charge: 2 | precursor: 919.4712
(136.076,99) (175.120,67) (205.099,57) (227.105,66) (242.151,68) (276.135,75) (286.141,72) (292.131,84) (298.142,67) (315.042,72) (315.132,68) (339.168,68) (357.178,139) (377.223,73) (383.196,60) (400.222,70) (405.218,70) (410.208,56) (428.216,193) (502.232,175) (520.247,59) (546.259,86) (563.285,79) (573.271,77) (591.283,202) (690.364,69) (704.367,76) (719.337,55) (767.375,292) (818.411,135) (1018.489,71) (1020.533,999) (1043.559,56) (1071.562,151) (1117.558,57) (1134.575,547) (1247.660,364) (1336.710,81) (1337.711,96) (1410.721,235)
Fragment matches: y1 +W (205.099) | y2 +A (276.135) | y4 +PE (502.232) | y5 +A (573.271) | y7 +PP (767.375) | y9 +PR (1020.533) | y10 +N (1134.575) | y11 +L (1247.660) | y12 +Y (1410.721) | b4 (357.178) | b5 +A (428.216) | b6 +Y (591.283) | b7 +L (704.367) | b8 +N (818.411) | b10 +PR (1071.562) | b13 +PPA (1336.710) | y10-NH3 (1117.558) | b4-H2O (339.168) | b5-H2O (410.208) | a5 (400.222) | a6 (563.285) | internal PE (227.105) | internal LGA (242.151) | internal DLG (286.141) | internal GAY (292.131) | internal APE (298.142) | internal LGAY (405.218) | Imm-Y (136.076) | b13 13C (1337.711)
Top hit: ADLGAYLNPRPPAPEAW
Match probability: 99%
Modifications: none
Calculated mass: 1836.9159 Da
Bond coverage: 10 of 16
Source protein: Sialidase-2 (NEU2, Q9Y3R4)
Species: Homo sapiens
Observed mass: 1836.928 Da

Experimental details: Source species: Homo sapiens. The data were collected using HCD fragmentation.